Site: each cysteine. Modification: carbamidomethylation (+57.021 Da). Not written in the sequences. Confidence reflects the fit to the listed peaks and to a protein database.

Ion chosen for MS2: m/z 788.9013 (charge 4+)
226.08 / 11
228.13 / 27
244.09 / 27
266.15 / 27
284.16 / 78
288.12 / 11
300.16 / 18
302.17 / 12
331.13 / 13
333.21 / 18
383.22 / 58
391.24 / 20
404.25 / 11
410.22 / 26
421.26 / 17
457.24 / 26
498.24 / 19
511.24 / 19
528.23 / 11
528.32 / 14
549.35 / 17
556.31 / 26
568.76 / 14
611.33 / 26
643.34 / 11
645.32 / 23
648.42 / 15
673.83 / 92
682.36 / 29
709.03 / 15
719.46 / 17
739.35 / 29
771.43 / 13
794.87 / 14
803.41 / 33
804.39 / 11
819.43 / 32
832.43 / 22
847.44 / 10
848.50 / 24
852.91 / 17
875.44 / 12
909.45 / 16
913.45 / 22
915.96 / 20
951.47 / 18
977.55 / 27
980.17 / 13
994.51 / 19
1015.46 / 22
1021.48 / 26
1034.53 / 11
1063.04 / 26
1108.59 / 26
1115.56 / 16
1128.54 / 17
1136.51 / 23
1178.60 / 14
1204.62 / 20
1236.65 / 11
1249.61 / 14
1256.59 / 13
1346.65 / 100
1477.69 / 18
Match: ITSLNESPSVHGIIVQMPLDSDHAIDAHR (confident, 99%)
Formula: C135H218N40O45S | Precursor mass error: +1.3 ppm | Intensity explained: 63% | Bonds covered: 19 of 28 | Precursor neutral mass: 3151.576 Da | Order not shown by the fragments: I1-T2, P8-V10, G12-I13, V15-Q16, P18-L19, S21-D22, A27-R29
Identified fragments: 226.08 is int NE-H2O | 228.13 is int LN | 244.09 is int NE | 284.16 is b3-H2O | 300.16 is int AID | 302.17 is b3 | 331.13 is int NES | 383.22 is y3 | 410.22 is y7++ | 498.24 is y4 | 528.23 is int PLDSD | 568.76 is y10++ | 611.33 is y5 | 673.83 is y12++ | 682.36 is y6 | 709.03 is y19+++ | 739.35 is y13++ | 794.87 is y14-NH3++ | 803.41 is y22+++ | 819.43 is y7 | 832.43 is y23+++ | 852.91 is y15++ | 875.44 is y24+++ | 909.45 is y16++ | 913.45 is y25+++ | 980.17 is y27+++ | 994.51 is y18++ | 1021.48 is y9 | 1063.04 is y19++ | 1136.51 is y10 | 1204.62 is y22++ | 1346.65 is y12 | 1477.69 is y13

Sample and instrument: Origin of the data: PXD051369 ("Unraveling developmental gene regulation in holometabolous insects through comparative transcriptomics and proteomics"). Species of origin: Bombyx mori. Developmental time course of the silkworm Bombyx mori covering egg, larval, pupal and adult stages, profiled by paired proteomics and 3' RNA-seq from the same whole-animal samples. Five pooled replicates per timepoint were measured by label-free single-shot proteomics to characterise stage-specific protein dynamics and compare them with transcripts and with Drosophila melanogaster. Cryo-milled whole animals lysed in LDS/DTT, short NuPAGE gel run, in-gel trypsin digestion, C18 StageTips; 50 cm C18 nanoLC, Orbitrap Exploris 480, positive mode, top-20 DDA; MaxQuant LFQ. Recorded for this sample: material: whole animal; time: pupa, day 3 post-pupation; stage: pupa. Proteins were proteolysed with trypsin. How were the spectra acquired? On Orbitrap Exploris 480, using HCD.